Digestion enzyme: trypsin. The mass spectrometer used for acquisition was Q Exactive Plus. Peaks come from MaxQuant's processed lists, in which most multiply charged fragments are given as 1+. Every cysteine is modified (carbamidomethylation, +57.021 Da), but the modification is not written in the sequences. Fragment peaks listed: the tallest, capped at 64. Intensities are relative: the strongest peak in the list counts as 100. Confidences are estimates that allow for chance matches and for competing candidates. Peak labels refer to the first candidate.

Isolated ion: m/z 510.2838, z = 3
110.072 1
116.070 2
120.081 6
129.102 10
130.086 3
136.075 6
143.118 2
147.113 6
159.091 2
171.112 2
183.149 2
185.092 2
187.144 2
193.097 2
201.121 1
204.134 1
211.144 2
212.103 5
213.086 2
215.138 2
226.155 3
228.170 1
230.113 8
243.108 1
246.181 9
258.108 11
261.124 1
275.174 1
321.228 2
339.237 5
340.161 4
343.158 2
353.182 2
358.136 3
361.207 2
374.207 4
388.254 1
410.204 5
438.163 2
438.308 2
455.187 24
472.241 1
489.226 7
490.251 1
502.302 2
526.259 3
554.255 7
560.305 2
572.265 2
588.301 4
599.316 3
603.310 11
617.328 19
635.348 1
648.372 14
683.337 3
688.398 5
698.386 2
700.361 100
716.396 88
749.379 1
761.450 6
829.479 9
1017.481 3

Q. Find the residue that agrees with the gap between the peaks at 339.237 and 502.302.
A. Taking the difference yields 163.065, in agreement with tyrosine (Y), residue mass 163.063.

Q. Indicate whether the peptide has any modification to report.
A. No, none.

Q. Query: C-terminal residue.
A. K = lysine.

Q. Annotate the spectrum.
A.
m/z 129.102: y1-H2O
m/z 130.086: y1-NH3
m/z 136.075: imm Y
m/z 147.113: y1
m/z 183.149: PI-CO internal
m/z 211.144: PI internal
m/z 212.103: PN internal
m/z 226.155: b2
m/z 228.170: y2-H2O
m/z 243.108: NQ internal
m/z 246.181: y2
m/z 321.228: b3-H2O
m/z 339.237: b3
m/z 340.161: PNQ internal
m/z 343.158: QDV internal
m/z 358.136: NQD internal
m/z 361.207: y3
m/z 374.207: PIY internal
m/z 455.187: PNQD internal
m/z 472.241: y4-NH3
m/z 502.302: b4
m/z 554.255: PNQDV internal
m/z 588.301: PIYDV internal
m/z 599.316: b5-H2O
m/z 603.310: y5
m/z 617.328: b5
m/z 683.337: y6-NH3
m/z 688.398: a6
m/z 698.386: b6-H2O
m/z 700.361: y6
m/z 716.396: b6
m/z 829.479: b7

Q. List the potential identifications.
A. KPIYDVIPNQDVK
P(correct): 0.99

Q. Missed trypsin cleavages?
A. None present.

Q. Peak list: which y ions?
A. y1, y2, y3, y5 and y6.